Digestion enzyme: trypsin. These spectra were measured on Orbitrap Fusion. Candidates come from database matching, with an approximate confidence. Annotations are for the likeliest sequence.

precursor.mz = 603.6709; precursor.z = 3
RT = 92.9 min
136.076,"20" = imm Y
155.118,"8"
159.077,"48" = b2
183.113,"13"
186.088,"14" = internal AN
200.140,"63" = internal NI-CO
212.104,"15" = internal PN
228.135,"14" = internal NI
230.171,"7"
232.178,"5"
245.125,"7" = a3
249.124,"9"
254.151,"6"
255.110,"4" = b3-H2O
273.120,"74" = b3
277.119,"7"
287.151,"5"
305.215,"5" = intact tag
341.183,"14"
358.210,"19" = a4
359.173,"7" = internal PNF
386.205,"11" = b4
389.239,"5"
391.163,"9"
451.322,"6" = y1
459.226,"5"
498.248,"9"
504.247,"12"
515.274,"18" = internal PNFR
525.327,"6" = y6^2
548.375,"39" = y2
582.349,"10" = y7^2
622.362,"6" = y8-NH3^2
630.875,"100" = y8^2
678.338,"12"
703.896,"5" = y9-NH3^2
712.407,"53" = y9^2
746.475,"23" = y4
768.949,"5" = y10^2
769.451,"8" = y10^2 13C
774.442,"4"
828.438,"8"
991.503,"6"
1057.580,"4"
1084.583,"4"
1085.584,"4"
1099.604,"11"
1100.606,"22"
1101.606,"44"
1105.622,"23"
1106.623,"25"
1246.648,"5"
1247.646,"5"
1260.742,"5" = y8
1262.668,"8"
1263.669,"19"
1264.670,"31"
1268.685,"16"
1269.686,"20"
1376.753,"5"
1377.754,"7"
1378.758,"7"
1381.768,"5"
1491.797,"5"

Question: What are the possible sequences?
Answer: SANIYPNFRPTPK(+304.21) (prob. 0.99)

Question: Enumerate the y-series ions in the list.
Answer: y1, y2, y4, y6, y7, y8, y9 and y10.

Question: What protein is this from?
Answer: NADH dehydrogenase [ubiquinone] 1 beta subcomplex subunit 4 (Ndufb4, Q9CQC7), residues 73 to 85.

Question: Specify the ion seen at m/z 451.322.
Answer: The peak at m/z 451.322 is y1: the last residue (K), charge 1+.

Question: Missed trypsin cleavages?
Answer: There are none.